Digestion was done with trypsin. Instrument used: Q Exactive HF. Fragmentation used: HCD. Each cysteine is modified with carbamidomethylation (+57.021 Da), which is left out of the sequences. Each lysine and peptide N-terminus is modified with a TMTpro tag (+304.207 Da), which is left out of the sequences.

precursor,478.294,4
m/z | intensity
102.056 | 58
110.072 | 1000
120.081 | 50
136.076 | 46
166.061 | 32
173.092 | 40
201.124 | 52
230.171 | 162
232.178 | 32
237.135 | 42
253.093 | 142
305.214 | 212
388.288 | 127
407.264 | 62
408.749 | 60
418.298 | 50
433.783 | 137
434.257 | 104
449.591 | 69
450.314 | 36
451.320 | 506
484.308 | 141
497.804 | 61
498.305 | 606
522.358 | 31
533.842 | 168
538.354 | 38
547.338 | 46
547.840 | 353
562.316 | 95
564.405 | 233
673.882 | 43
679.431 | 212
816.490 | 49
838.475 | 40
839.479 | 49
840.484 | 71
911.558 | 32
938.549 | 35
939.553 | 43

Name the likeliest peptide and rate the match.
EKEVHDLK, 99%

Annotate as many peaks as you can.
451.32 (y1); 564.41 (y2); 679.43 (y3); 816.49 (y4); 408.75 (y4²⁺); 434.26 (b1); 433.78 (b2²⁺); 498.31 (b3²⁺); 547.84 (b4²⁺); 673.88 (b6²⁺); 449.59 (b6³⁺); 237.14 (int VH); 253.09 (int HD); 102.06 (imm E); 110.07 (imm H); 305.21 (whole tag)

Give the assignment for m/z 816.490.
m/z 816.490 is y4: the last 4 residues (HDLK), charge 1+.